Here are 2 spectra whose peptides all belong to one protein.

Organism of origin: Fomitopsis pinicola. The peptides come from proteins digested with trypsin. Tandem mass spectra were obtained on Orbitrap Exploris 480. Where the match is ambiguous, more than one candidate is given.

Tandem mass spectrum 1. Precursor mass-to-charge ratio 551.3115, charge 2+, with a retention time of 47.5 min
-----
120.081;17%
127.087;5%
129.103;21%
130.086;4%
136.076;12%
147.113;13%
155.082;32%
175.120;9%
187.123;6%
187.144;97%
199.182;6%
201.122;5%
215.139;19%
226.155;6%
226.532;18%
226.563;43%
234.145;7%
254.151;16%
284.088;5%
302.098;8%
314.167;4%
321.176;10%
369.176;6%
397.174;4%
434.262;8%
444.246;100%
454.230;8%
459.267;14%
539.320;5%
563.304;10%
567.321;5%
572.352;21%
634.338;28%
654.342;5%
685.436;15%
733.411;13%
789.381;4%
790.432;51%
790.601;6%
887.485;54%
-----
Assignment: TLPGVAELSSK - 99%
Fragment ions:
- 127.087: internal-PG-CO
- 129.103: y1-H2O
- 130.086: y1-NH3
- 147.113: y1
- 155.082: internal-PG
- 187.144: a2
- 201.122: internal-LS
- 215.139: b2
- 234.145: y2
- 254.151: internal-PGV
- 321.176: y3
- 434.262: y4
- 444.246: y9²⁺
- 454.230: internal-PGVAE
- 539.320: b6
- 563.304: y5
- 634.338: y6
- 733.411: y7
- 790.432: y8
- 887.485: y9
Likely co-fragmented peptide: EGDILIVQGR (2+, m/z 550.31): y1 175.120, b3 302.098, y4 459.267, y5 572.352, y6 685.436

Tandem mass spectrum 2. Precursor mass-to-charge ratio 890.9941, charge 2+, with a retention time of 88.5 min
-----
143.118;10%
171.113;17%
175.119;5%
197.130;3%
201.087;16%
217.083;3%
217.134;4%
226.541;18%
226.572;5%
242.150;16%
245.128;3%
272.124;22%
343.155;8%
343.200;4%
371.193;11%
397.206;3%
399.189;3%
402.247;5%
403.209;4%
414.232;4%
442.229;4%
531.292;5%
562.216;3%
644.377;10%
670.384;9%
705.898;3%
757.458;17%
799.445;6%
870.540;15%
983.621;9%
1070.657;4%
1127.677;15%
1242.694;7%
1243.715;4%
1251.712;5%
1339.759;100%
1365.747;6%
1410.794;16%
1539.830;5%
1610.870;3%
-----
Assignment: AVAEAPDGSLILLENLR - 99%
Fragment ions:
- 143.118: a2
- 171.113: b2
- 175.119: y1
- 201.087: internal-AE
- 242.150: b3
- 272.124: internal-AEA
- 343.200: a4
- 371.193: b4
- 402.247: y3
- 414.232: a5
- 442.229: b5
- 531.292: y4
- 644.377: y5
- 670.384: y12²⁺
- 705.898: y13²⁺
- 757.458: y6
- 870.540: y7
- 983.621: y8
- 1070.657: y9
- 1127.677: y10
- 1242.694: y11
- 1339.759: y12
- 1410.794: y13
- 1539.830: y14
- 1610.870: y15

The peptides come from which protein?
Phosphoglycerate kinase (FOMPIDRAFT_1029596, S8EB38, Fomitopsis schrenkii).

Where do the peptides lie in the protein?
AVAEAPDGSLILLENLR (106-122), TLPGVAELSSK (406-416).

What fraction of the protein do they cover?
28 of 416 residues, which is 7%.